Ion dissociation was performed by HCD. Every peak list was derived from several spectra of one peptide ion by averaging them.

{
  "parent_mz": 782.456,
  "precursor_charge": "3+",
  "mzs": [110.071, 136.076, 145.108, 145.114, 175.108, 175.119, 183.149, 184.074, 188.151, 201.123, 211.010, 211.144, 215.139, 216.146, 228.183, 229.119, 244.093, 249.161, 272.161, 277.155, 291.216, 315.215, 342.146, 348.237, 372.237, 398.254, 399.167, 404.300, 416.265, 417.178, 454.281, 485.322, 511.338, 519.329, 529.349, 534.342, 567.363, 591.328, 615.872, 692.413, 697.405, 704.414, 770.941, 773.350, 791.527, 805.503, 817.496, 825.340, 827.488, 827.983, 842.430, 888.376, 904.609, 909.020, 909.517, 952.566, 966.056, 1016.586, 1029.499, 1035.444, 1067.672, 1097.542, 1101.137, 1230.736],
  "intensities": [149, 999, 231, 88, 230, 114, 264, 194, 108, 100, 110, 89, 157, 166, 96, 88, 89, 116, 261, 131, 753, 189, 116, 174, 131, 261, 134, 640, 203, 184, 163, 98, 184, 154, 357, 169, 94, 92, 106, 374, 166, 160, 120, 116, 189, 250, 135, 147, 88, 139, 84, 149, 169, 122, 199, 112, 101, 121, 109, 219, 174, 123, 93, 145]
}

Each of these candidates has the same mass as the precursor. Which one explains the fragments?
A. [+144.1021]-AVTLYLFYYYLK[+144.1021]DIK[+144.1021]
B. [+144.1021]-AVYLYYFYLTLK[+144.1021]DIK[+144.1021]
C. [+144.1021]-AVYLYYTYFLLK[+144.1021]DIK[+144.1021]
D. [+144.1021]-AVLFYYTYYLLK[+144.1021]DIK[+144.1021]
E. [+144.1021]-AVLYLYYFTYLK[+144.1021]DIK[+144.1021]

The peptide is [+144.1021]-AVTLYLFYYYLK[+144.1021]DIK[+144.1021] (A). Matched ions (b and y): 20 for A, 7 for B, 7 for C, 7 for D and 9 for E.

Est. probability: 99%
Fragment matches: y1 (291.216) | y2 (404.300) | y3 (519.329) | y4 (791.527) | y5 (904.609) | y6 (1067.672) | y6²⁺ (534.342) | y7 (1230.736) | y7²⁺ (615.872) | y8²⁺ (697.405) | y9²⁺ (770.941) | y10²⁺ (827.488) | y11²⁺ (909.020) | b1 (216.146) | b2 (315.215) | b3 (416.265) | b4 (529.349) | b5 (692.413) | b6 (805.503) | b7 (952.566) | b3-H2O (398.254) | b4-H2O (511.338) | a1 (188.151) | VT internal (201.123) | TL internal (215.139) | DI internal (229.119) | LY-CO internal (249.161) | LY internal (277.155) | imm. Y (136.076) | cleaved tag (145.108) | y10²⁺+i (827.983) | y11²⁺+i (909.517)